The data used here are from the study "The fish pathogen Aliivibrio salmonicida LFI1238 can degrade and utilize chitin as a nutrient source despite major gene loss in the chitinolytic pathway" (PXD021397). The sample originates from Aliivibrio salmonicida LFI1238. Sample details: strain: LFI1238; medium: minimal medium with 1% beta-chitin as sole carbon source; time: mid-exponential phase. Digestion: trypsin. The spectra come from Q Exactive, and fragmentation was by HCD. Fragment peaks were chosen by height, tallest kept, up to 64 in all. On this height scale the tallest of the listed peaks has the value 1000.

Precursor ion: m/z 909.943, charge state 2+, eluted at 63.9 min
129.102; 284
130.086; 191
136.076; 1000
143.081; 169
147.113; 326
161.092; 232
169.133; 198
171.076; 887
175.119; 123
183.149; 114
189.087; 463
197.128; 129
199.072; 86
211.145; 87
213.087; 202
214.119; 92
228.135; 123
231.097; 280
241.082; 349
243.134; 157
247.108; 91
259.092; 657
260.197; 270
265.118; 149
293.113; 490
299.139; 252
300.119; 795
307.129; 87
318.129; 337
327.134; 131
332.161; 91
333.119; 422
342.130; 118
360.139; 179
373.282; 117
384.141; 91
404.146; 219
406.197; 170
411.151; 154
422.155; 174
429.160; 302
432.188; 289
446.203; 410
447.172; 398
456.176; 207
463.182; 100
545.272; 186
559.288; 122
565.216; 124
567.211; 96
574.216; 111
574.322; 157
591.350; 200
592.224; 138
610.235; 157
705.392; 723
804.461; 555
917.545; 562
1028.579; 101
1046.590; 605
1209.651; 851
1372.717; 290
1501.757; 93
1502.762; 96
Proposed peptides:
1. STEEYYELVNW[Dioxidation]LLK (strong)
Formula: C84H123N17O28
Monoisotopic mass: 1817.8723 Da
Cleavages seen: 12 of 13
Protein: Thiol:disulfide interchange protein (dsbA, B6ENZ4)
Protein positions: 193-206
Species: Aliivibrio salmonicida
Neutral mass: 1817.871 Da
Annotated peaks:
y1 147.113
y2 260.197
y3 373.282
y4 591.350
y5 705.392
y6 804.461
y7 917.545
y8 1046.590
y9 1209.651
y10 1372.717
y11 1501.757
b2 189.087
b3 318.129
b4 447.172
b5 610.235
y1-H2O 129.102
y1-NH3 130.086
y4-NH3 574.322
y8-H2O 1028.579
b2-H2O 171.076
b3-H2O 300.119
b4-H2O 429.160
b5-H2O 592.224
a2 161.092
int. TE-H2O 213.087
int. VN 214.119
int. TE 231.097
int. EE-H2O 241.082
int. EL 243.134
int. EE 259.092
int. EY-CO 265.118
int. EY 293.113
int. YY-CO 299.139
int. YY 327.134
int. W[Dioxidation]L 332.161
int. NW[Dioxidation] 333.119
int. TEE-H2O 342.130
int. TEE 360.139
int. EEY-H2O 404.146
int. YEL 406.197
int. EEY 422.155
int. VNW[Dioxidation] 432.188
int. NW[Dioxidation]L 446.203
int. EYY 456.176
int. LVNW[Dioxidation] 545.272
int. NW[Dioxidation]LL 559.288
immonium Y 136.076
y11 isotope 1502.762